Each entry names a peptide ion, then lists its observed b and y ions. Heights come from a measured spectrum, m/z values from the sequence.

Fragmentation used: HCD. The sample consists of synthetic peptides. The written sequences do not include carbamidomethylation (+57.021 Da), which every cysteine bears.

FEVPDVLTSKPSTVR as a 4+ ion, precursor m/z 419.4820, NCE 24
175.12 / 11 y1; 277.12 / 94 b2; 280.16 / 13 y5^2; 330.20 / 20 y9^3; 376.19 / 65 b3; 438.25 / 100 y8^2; 494.79 / 66 y9^2; 559.32 / 92 y5
588.27 / 87 b5; 687.33 / 53 b6

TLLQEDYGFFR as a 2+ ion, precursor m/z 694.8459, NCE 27
175.12 / 6 y1; 215.14 / 100 b2; 322.19 / 11 y2; 328.22 / 21 b3; 345.17 / 1 y5^2; 402.69 / 1 y6^2; 456.28 / 6 b4; 469.26 / 6 y3
526.28 / 25 y4; 531.24 / 11 y8^2; 585.32 / 4 b5; 587.78 / 31 y9^2; 644.32 / 2 y10^2; 689.34 / 30 y5; 700.35 / 2 b6; 804.37 / 37 y6
863.41 / 1 b7; 920.44 / 1 b8; 933.41 / 84 y7; 1061.47 / 74 y8; 1067.50 / 1 b9; 1174.55 / 58 y9; 1287.64 / 1 y10

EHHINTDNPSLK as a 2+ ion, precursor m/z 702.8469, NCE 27
147.11 / 6 y1; 267.11 / 53 b2; 404.17 / 35 b3; 444.28 / 10 y4; 517.25 / 10 b4; 558.32 / 12 y5; 569.80 / 100 y10^2; 638.33 / 39 y11^2
774.40 / 12 y7; 888.44 / 49 y8; 1001.53 / 48 y9; 1138.59 / 77 y10